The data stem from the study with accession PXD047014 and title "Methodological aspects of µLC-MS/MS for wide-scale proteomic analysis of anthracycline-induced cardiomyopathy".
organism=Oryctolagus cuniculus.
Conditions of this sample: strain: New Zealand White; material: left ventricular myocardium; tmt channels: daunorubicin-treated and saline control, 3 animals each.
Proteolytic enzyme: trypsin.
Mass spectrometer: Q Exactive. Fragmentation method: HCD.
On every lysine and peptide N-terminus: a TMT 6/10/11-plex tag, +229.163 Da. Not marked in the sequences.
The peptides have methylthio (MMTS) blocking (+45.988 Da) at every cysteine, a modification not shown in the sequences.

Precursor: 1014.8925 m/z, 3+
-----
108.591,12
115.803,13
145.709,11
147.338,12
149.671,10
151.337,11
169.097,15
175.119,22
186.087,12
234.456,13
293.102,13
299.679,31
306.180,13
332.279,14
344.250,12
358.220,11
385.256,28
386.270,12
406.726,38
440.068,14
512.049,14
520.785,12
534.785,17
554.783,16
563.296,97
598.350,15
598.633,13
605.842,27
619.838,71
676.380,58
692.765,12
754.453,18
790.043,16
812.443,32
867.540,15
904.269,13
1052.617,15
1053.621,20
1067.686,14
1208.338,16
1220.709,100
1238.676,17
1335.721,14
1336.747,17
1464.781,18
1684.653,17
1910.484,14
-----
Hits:
- RPDVDQQGLLVQEDPAGQLQLQPLR (0.99)
Modifications: only the fixed ones; Theoretical neutral mass: 3041.6461 Da; Mass error: +3.1 ppm; Matched intensity: 63%; Bond coverage: 14 of 24; Residues the ladder does not order: P2-D3, V4-D5, V11-Q12, E13-D14, P15-A16, G17-Q18, Q20-Q22, P23-L24
Labelled peaks: 1220.709 -> y11; 563.296 -> b8++; 619.838 -> b9++; 676.380 -> b10++; 406.726 -> b5++; 812.443 -> b5; 299.679 -> b3++; 385.256 -> y3; 175.119 -> y1; 1464.781 -> y13; 754.453 -> y6; 534.785 -> b7++; 1238.676 -> b9; 554.783 -> b8-NH3++; 867.540 -> y7; 169.097 -> internal PA; 1052.617 -> y9; 598.350 -> b3; 186.087 -> internal QG; 386.270 -> b1